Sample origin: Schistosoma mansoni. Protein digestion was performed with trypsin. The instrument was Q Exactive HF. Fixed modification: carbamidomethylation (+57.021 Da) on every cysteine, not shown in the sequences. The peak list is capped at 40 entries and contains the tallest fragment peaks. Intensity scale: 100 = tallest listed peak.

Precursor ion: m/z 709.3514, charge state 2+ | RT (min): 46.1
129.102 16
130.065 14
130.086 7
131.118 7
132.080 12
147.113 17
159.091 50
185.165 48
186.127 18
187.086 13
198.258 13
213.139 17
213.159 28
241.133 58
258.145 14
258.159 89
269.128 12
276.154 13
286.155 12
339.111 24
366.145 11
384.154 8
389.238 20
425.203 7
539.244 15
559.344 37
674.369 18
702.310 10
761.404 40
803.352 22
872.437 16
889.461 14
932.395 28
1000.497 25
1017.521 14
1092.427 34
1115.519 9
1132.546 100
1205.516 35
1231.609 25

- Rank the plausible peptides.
  WVDQQSN(deam)GLLEK
Confidence: 99%

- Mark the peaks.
  y1-H2O 129.102 | y1-NH3 130.086 | y1 147.113 | imm(W) 159.091 | y2-H2O 258.145 | a2 258.159 | y2 276.154 | b2 286.155 | y3 389.238 | y5 559.344 | y6 674.369 | y7 761.404 | y8-NH3 872.437 | y8 889.461 | y9-NH3 1000.497 | y9 1017.521 | y10-NH3 1115.519 | y10 1132.546 | y11 1231.609

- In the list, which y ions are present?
  y1, y2, y3, y5, y6, y7, y8, y9, y10 and y11.

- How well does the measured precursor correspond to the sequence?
  That is an error of -0.2 ppm, since the calculated m/z is 709.3515.

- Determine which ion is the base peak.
  Ion: y10. m/z: 1132.546. Corresponds to the last 10 residues (DQQSNGLLEK), charge 1+.

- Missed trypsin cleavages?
  Missed cleavages: none.